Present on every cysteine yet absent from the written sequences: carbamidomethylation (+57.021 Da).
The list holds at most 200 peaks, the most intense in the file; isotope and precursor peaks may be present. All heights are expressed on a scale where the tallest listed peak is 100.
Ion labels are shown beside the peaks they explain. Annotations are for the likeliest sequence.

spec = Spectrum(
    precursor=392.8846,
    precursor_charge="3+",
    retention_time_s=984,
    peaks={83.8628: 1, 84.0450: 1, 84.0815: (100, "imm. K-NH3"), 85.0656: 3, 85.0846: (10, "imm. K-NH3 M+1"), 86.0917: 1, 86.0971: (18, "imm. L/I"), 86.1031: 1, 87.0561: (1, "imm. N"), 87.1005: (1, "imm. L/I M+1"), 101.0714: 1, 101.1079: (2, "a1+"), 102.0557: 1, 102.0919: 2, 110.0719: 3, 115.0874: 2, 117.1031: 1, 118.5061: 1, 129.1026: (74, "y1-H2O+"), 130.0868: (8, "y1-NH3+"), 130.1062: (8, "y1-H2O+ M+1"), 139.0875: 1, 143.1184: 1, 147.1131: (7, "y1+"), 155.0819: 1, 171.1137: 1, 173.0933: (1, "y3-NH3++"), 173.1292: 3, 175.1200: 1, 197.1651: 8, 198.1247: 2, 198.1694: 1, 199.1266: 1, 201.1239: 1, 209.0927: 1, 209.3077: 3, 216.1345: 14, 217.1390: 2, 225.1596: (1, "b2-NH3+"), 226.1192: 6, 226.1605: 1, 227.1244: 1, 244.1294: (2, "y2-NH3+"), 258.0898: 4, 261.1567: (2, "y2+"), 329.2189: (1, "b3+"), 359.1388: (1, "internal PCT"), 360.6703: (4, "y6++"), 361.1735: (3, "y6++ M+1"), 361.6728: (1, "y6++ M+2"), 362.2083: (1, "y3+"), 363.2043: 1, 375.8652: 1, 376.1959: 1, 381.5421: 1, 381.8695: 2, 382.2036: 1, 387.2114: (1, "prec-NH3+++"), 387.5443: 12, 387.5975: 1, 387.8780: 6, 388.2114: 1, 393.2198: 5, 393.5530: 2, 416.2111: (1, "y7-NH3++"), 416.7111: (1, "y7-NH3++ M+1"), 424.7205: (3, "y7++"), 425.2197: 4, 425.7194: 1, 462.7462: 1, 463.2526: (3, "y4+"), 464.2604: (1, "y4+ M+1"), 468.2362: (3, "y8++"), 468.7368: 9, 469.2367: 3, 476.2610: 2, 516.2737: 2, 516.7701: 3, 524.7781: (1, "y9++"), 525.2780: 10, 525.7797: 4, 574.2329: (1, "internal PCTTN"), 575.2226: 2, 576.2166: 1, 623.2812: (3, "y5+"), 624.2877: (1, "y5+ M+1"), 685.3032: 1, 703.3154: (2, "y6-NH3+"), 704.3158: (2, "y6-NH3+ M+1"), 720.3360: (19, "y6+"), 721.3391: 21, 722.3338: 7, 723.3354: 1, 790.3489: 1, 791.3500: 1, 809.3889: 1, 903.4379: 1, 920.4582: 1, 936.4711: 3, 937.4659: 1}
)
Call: KISKPCTTNK
Conf.: 99%
Modifications: only the fixed ones
Formula: C49H89N15O16S
Calculated mass: 1175.6332 Da
Intensity explained: 61%
Bonds covered: 9 of 9
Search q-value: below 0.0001
Order not fixed by the main ion series: none

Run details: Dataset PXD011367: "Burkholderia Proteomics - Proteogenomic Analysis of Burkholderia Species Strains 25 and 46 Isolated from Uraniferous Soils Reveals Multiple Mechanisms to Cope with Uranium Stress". The sample material stems from Burkholderia sp. H5.7(2011). Sample conditions: strain: SRS-46; genome: SAMN08567954; material: cells; treatment: untreated (no uranium); dose: 0 µM uranium; time: 1 day; medium: 4 M medium with 0.04% yeast extract. Proteins were digested with trypsin. The peptides were measured on Q Exactive.